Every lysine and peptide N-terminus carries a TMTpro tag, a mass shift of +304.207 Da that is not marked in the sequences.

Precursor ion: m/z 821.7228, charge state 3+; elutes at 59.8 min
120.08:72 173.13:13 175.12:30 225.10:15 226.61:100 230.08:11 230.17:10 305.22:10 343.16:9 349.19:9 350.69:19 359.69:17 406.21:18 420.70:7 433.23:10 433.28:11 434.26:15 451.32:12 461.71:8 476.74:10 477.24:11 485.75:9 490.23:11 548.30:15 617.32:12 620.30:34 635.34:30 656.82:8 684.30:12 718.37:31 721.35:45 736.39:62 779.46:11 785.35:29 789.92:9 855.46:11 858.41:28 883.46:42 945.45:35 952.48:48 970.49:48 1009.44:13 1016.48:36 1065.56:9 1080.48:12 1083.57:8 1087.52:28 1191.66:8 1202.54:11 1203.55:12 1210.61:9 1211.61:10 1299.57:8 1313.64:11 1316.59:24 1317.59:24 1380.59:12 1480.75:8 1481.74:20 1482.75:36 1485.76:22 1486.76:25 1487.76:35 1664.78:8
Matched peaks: [(120.08, "immonium F"), (175.12, "y(1)"), (305.22, "whole tag"), (343.16, "internal IND"), (349.19, "y(3)"), (434.26, "b(1)"), (461.71, "y(8)^2"), (548.30, "b(2)"), (617.32, "b(3)-H2O"), (620.30, "y(6)-CH4SO"), (635.34, "b(3)"), (684.30, "y(6)"), (718.37, "b(4)-H2O"), (721.35, "y(7)-CH4SO"), (736.39, "b(4)"), (785.35, "y(7)"), (855.46, "a(5)"), (858.41, "y(8)-CH4SO"), (883.46, "b(5)"), (945.45, "y(9)-CH4SO"), (952.48, "b(6)-H2O"), (970.49, "b(6)"), (1009.44, "y(9)"), (1016.48, "y(10)-CH4SO"), (1065.56, "b(7)-H2O"), (1080.48, "y(10)"), (1083.57, "b(7)"), (1087.52, "y(11)-CH4SO"), (1202.54, "y(12)-CH4SO"), (1203.55, "y(12)-CH4SO 13C"), (1316.59, "y(13)-CH4SO"), (1317.59, "y(13)-CH4SO 13C"), (1380.59, "y(13)")]
Best match: ENSTFSINDAASHTSTM(ox)SSR (confidence 0.99)
PTMs: oxidation on M17
Mass error: +6.5 ppm
From protein: Signal-induced proliferation-associated 1-like protein 1 (Sipa1l1, Q8C0T5)
Taxon: Mus musculus

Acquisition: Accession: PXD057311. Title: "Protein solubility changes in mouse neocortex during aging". The analysed material came from Mus musculus. The sample: run type: fraction series; material: neocortex; fraction: basic pH fraction 54. Enzyme: trypsin. Spectra from Orbitrap Exploris 480, fragmentation method HCD.